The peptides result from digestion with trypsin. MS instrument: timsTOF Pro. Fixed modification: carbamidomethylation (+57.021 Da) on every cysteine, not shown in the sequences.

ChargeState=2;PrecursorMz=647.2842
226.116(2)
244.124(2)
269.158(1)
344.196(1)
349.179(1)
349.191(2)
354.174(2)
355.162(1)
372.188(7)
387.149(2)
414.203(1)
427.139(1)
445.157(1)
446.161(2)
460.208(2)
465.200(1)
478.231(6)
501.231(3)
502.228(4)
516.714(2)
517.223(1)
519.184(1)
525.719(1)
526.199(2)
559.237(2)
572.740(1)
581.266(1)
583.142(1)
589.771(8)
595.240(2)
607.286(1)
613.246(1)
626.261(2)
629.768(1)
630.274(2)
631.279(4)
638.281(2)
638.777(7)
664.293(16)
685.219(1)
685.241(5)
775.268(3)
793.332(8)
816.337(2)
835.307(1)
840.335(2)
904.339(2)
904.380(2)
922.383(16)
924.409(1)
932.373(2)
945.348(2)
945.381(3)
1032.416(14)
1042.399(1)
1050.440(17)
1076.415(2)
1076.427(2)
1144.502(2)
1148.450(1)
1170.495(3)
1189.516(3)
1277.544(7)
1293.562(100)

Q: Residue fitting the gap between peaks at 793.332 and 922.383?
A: That is a gap of 129.051, so it matches glutamate (E) (residue mass 129.043).

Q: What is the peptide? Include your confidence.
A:
- DKQEEGEEMAK 99%

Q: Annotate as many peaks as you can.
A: 226.116 is b2-H2O, 244.124 is b2, 344.196 is a3, 349.191 is y3, 354.174 is b3-H2O, 355.162 is b3-NH3, 372.188 is b3, 387.149 is internal QEE, 445.157 is internal EEGE, 478.231 is y4, 501.231 is b4, 516.714 is y9-H2O++, 525.719 is y9++, 581.266 is y10-NH3++, 589.771 is y10++, 613.246 is b5-NH3, 630.274 is b5, 638.281 is precursor-H2O++, 638.777 is precursor-NH3++, 664.293 is y6, 793.332 is y7, 816.337 is b7, 904.380 is y8-H2O, 922.383 is y8, 945.381 is b8, 1032.416 is y9-H2O, 1050.440 is y9, 1076.415 is b9, 1293.562 is precursor

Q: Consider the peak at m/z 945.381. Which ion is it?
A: The ion observed at m/z 945.381 is b8. It represents the first 8 residues (DKQEEGEE), charge 1+.